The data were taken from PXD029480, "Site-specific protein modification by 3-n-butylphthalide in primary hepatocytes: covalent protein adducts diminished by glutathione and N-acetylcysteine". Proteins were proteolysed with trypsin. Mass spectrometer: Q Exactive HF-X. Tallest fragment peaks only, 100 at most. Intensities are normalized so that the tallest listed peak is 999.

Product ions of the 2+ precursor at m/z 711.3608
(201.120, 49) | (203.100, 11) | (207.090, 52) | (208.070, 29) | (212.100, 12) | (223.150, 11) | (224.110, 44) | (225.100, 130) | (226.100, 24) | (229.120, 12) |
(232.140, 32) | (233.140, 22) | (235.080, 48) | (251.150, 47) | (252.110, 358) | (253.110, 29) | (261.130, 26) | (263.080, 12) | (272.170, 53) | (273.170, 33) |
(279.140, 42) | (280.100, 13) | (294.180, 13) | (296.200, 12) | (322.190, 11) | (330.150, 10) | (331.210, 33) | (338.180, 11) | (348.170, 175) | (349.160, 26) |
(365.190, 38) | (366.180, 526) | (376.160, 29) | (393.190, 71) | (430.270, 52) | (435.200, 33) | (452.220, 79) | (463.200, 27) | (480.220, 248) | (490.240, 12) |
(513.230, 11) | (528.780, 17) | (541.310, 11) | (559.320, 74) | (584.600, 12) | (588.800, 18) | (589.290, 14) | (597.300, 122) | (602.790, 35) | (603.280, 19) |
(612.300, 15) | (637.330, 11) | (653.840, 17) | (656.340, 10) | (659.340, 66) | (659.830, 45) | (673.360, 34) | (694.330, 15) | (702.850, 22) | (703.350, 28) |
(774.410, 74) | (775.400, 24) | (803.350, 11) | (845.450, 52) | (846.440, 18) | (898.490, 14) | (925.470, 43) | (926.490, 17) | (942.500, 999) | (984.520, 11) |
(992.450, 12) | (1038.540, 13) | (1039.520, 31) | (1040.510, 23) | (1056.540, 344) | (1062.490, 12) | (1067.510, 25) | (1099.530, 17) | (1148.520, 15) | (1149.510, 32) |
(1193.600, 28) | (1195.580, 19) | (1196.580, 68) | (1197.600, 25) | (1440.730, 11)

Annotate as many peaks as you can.
y2: 232.14
y3: 331.21
y4: 430.27
y5: 559.32
y6: 673.36
y7: 774.41
y8: 845.45
y9: 942.50
y10: 1056.54
y10^2: 528.78
y11: 1193.60
y11^2: 597.30
y12^2: 653.84
b2: 229.12
b3: 366.18
b4: 480.22
b9: 992.45
y5-H2O: 541.31
y6-NH3: 656.34
y9-NH3: 925.47
y10-H2O: 1038.54
y10-NH3: 1039.52
y11-NH3^2: 588.80
b3-H2O: 348.17
b4-NH3: 463.20
a2: 201.12
a3: 338.18
precursor-NH3^2: 702.85
internal IH: 251.15
internal HN: 252.11
internal HNP: 349.16
internal IHN: 365.19
internal PATNE: 513.23
internal PATNEV: 612.30
precursor-NH3^2 iso1: 703.35

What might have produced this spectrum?
DIHNPATNEVVGR
Probability: 99%